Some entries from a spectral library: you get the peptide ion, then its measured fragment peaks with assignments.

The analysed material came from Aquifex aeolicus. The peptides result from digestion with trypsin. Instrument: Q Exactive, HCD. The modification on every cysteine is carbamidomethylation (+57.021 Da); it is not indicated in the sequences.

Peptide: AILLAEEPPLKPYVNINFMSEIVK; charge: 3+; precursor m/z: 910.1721
• <157.13, 34> "a_2"
• <183.15, 5> "internal PL-CO"
• <185.13, 54> "b_2"
• <199.18, 10> "internal IL-CO"
• <200.14, 3>
• <201.09, 8> "internal AE"
• <211.14, 5> "internal PL"
• <227.17, 12> "internal IL"
• <246.18, 9> "y_2"
• <253.19, 8>
• <256.17, 6>
• <259.09, 4> "internal EE"
• <261.12, 4> "internal PY"
• <298.21, 73> "b_3"
• <306.14, 3>
• <308.20, 10> "internal PPL"
• <314.17, 6> "internal LAE"
• <330.13, 7> "internal AEE"
• <339.24, 9> "internal PLK"
• <341.25, 4> "y_3-H2O"
• <359.26, 6> "y_3"
• <369.25, 17>
• <383.30, 6> "a_4"
• <385.21, 4>
• <411.30, 16> "b_4"
• <427.25, 7> "internal LLAE"
• <436.29, 54> "internal PPLK"
• <443.21, 7> "internal LAEE"
• <454.34, 5> "a_5"
• <482.33, 10> "b_5"
• <498.29, 8>
• <514.25, 5>
• <556.30, 5>
• <575.34, 7> "y_5"
• <611.38, 9> "b_6"
• <627.33, 12>
• <637.32, 3>
• <696.41, 4> "internal PPLKPY"
• <706.38, 8> "y_6"
• <740.42, 8> "b_7"
• <777.40, 4> "y_13^2"
• <786.39, 6>
• <795.48, 8>
• <806.92, 5>
• <815.92, 6>
• <841.45, 6> "y_14^2"
• <853.45, 9> "y_7"
• <946.52, 6> "y_16^2"
• <967.49, 20> "y_8"
• <986.54, 7> "y_17-NH3^2"
• <995.05, 100> "y_17^2"
• <1022.60, 5>
• <1050.56, 6> "y_18-H2O^2"
• <1059.57, 5> "y_18^2"
• <1080.57, 6> "y_9"
• <1115.08, 3> "y_19-H2O^2"
• <1124.09, 11> "y_19^2"
• <1159.61, 27> "y_20^2"
• <1194.62, 12> "y_10"
• <1216.16, 13> "y_21^2"
• <1272.71, 6>
• <1293.68, 5> "y_11"
• <1553.80, 54> "y_13"
• <1681.90, 5> "y_14"
Certainty: 99%

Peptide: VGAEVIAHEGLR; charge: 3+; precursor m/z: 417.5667
• <155.08, 3>
• <157.10, 22> "b_2"
• <173.09, 7> "internal AE-CO"
• <173.13, 10>
• <175.12, 12> "y_1"
• <183.11, 7>
• <185.17, 9> "internal VI-CO"
• <187.11, 51>
• <191.12, 6>
• <199.18, 6>
• <201.09, 17> "internal AE"
• <201.12, 18> "internal EV-CO"
• <209.10, 3> "internal AH"
• <213.16, 5> "internal VI"
• <215.10, 7>
• <228.13, 6> "b_3"
• <229.12, 10> "internal EV"
• <233.17, 8>
• <244.17, 5>
• <258.11, 51> "internal GAE"
• <258.14, 5>
• <276.16, 6>
• <286.10, 3>
• <287.66, 5>
• <300.16, 11> "internal AEV"
• <306.17, 18> "y_5^2"
• <312.18, 9>
• <329.18, 11> "a_4"
• <341.69, 15> "y_6^2"
• <342.19, 4>
• <345.22, 16> "y_3"
• <346.98, 7>
• <357.18, 25> "b_4"
• <389.24, 5>
• <398.23, 19> "y_7^2"
• <447.76, 17> "y_8^2"
• <470.26, 3>
• <474.27, 23> "y_4"
• <495.27, 4>
• <503.28, 10> "y_9-H2O^2"
• <504.27, 7>
• <505.27, 8>
• <507.29, 3>
• <512.28, 13> "y_9^2"
• <514.24, 6>
• <515.25, 3>
• <547.80, 10> "y_10^2"
• <567.30, 3> "y_11-H2O^2"
• <573.34, 4>
• <574.30, 9>
• <576.31, 32> "y_11^2"
• <607.31, 5>
• <611.33, 46> "y_5"
• <617.35, 10>
• <618.35, 35>
• <627.32, 8>
• <665.34, 3> "y_6-NH3"
• <678.36, 3>
• <682.36, 100> "y_6"
• <711.35, 3>
• <778.42, 4> "y_7-NH3"
• <795.45, 78> "y_7"
• <894.51, 19> "y_8"
• <1023.56, 4> "y_9"
Certainty: 99%